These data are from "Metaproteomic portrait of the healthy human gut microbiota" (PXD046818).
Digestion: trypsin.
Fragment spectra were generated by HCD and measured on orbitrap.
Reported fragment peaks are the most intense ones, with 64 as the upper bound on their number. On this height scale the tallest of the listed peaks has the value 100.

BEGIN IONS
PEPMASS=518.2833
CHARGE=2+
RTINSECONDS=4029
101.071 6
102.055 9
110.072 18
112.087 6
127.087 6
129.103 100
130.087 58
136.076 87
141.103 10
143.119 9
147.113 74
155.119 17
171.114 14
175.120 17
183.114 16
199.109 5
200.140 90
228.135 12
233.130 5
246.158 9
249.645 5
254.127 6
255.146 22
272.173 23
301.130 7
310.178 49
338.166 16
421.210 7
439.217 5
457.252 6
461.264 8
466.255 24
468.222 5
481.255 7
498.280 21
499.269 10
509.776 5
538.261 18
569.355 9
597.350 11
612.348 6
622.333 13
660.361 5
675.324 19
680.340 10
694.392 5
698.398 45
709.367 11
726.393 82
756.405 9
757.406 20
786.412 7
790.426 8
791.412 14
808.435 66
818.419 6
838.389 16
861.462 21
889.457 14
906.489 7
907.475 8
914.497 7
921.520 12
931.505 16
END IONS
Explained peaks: 102.055 imm E, 112.087 imm R-NH3, 129.103 y1-H2O, 130.087 y1-NH3, 136.076 imm Y, 147.113 y1, 200.140 a2, 228.135 b2, 249.645 b4++, 310.178 y2, 421.210 y3-H2O, 439.217 y3, 461.264 y7++, 481.255 b4-NH3, 498.280 b4, 509.776 parent-NH3++, 569.355 a5, 597.350 b5, 694.392 y5, 698.398 a6, 709.367 b6-NH3, 726.393 b6, 790.426 y6-H2O, 791.412 y6-NH3, 808.435 y6, 861.462 a7, 889.457 b7, 921.520 y7
Best match: NINRVEYK 99%
Molecular formula: C45H74N14O14
Precursor error: +1.1 ppm
Explained intensity: 67%
Bond coverage: 7 of 7
Measured neutral mass: 1034.552 Da
Residues whose order the peaks leave open: none